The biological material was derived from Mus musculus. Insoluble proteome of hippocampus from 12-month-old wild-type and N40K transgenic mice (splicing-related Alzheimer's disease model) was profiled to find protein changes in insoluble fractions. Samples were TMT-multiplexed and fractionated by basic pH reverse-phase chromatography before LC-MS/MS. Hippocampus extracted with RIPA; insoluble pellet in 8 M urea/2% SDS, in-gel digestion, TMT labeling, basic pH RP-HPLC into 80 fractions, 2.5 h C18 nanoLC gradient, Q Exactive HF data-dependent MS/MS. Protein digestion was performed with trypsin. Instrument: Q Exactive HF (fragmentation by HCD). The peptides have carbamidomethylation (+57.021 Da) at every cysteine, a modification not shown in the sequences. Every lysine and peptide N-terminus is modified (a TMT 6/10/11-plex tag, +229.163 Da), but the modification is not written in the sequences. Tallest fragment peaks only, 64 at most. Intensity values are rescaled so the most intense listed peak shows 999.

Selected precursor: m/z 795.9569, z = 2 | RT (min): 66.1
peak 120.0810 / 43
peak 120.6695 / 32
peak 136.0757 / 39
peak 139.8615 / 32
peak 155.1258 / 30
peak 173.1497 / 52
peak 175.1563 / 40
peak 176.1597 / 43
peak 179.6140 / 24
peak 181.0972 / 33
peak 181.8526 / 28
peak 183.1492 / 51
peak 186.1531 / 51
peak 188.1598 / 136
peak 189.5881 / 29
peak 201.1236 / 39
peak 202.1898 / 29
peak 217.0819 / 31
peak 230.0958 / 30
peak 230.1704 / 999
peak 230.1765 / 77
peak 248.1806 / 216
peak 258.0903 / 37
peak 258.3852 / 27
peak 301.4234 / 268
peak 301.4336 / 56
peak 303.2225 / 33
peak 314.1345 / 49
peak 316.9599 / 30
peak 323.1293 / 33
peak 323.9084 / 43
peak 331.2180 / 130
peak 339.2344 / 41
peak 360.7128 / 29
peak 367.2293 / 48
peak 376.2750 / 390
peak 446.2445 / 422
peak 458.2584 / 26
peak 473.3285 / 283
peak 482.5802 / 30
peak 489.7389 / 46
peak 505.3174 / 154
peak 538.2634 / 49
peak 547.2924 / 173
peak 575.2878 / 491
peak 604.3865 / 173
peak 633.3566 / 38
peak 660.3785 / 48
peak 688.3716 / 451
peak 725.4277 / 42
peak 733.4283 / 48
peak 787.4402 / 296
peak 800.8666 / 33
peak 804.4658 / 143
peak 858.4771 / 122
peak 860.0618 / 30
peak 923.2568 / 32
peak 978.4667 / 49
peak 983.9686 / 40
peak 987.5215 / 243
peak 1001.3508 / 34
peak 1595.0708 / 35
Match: TDELVAEVEK (confident)
Chemical formula: C64[13C]8H121N13[15N]2O24
Precursor mass error: +4.7 ppm
Matched intensity: 63%
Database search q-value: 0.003
Termini: one end was not made by the enzyme
Residues whose order the peaks leave open: none
Assigned peaks:
376.2750  y1
505.3174  y2
604.3865  y3
733.4283  y4
804.4658  y5
331.2180  b1
446.2445  b2
575.2878  b3
688.3716  b4
787.4402  b5
858.4771  b6
987.5215  b7
303.2225  a1
547.2924  a3
660.3785  a4
230.1704  cleaved tag